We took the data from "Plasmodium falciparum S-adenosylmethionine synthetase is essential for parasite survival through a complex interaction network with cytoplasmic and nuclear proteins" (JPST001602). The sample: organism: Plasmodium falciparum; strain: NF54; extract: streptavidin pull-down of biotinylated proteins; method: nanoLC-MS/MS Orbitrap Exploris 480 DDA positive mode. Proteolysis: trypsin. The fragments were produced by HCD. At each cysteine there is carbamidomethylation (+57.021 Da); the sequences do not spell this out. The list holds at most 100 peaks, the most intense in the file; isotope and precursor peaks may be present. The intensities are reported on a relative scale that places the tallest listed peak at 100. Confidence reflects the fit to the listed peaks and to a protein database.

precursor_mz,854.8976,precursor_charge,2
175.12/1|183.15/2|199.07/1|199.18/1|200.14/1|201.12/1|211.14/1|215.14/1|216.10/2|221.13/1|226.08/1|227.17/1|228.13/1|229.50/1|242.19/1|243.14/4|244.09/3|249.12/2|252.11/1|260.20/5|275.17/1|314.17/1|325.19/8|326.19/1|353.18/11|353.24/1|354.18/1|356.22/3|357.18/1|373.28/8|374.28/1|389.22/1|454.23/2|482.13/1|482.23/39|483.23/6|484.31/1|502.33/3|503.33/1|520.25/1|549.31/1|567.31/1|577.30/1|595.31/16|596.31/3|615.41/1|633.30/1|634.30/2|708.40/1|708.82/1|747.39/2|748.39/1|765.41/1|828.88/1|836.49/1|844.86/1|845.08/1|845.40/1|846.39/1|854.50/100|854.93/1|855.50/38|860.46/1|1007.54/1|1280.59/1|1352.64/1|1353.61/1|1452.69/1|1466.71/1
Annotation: a2 (216.10) | b2-H2O (226.08) | b2 (244.09) | y2 (275.17) | b3 (357.18) | y3 (389.22) | y4 (520.25) | y5 (634.30) | y6 (747.39) | y6 13C (748.39) | y7 (860.46) | y8 (1007.54) | y11 (1352.64)
Call: NELDDDFILNMNQK
Conf.: 0.90
Calculated mass: 1707.7774 Da | Bond coverage: 9 of 13 | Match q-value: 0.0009 | Observed mass: 1707.781 Da | Stretches of unproven order: N1-E2, Q13-K14